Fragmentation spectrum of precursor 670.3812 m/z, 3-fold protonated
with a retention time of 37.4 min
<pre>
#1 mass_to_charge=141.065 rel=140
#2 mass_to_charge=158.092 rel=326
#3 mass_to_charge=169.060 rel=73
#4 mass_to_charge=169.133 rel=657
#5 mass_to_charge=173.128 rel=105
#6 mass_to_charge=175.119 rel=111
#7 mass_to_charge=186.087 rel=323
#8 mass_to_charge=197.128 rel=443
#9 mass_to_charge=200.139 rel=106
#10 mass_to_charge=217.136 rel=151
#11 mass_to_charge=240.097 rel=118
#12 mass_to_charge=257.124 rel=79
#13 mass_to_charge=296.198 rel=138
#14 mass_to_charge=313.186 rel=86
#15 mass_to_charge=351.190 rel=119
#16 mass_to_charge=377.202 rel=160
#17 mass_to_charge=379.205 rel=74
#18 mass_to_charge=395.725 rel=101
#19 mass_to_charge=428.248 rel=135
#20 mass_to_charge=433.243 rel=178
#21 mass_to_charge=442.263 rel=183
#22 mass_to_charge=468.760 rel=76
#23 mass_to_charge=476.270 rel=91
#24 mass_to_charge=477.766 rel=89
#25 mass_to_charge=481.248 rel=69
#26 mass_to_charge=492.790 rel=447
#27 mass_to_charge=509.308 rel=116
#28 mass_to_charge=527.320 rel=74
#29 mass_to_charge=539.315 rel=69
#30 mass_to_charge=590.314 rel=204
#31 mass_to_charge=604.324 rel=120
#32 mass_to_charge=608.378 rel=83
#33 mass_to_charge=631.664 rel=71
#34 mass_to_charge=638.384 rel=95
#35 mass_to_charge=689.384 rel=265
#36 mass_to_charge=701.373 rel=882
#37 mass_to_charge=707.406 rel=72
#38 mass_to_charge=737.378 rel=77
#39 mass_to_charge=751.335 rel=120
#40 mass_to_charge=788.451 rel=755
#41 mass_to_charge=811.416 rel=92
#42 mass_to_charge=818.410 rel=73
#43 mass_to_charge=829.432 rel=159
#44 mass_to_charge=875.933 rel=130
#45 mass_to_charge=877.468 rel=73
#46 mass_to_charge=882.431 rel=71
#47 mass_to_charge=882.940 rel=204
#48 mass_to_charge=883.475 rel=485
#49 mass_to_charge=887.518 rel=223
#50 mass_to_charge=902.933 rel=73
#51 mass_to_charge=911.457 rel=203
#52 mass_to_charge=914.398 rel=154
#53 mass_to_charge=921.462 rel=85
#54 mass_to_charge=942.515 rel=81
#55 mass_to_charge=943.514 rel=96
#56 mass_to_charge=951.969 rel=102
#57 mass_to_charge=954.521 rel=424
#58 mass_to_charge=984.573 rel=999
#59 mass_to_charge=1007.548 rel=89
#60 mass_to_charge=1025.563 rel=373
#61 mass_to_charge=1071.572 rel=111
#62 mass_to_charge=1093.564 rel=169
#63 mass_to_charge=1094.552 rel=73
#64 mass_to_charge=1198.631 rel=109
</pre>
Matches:
* KLAEPVSTGAAPVVVNVTEK	99%
Modified residues: none | Calculated mass: 2008.1205 Da | Mass error: +0.7 ppm | Intensity explained: 56% | Cleavages seen: 12 of 19 | Protein: Fatty acid synthase (LOC113465291, A0A3Q0J0F2) | Taxon: Diaphorina citri | Order not shown by the fragments: K1-E4, S7-G9, T18-K20
Assigned peaks: int(PV-28) 169.133 | int(PV) 197.128 | b3-17 296.198 | int(VVN) 313.186 | y3 377.202 | b9-18^2 433.243 | b4 442.263 | b10-18^2 468.760 | y4 476.270 | b10^2 477.766 | y9^2 492.790 | int(PVVVN) 509.308 | b5 539.315 | y5 590.314 | int(PVVVNV) 608.378 | b6 638.384 | y6 689.384 | b7-18 707.406 | y7 788.451 | b9 883.475 | y8 887.518 | b10 954.521 | y9 984.573 | b11-18 1007.548 | b11 1025.563
Likely co-fragmented peptide: NAAGDLEHQQIQPPQGFR [z=3] - y1 175.119 | b2 186.087 | b3 257.124 | y6 701.373 | y7 829.432 | y8 942.515 | y10 1198.631

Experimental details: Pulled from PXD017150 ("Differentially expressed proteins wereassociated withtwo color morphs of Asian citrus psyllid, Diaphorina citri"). The origin of the sample is Diaphorina citri. Enzymatic digestion was performed using trypsin. Run on Q Exactive.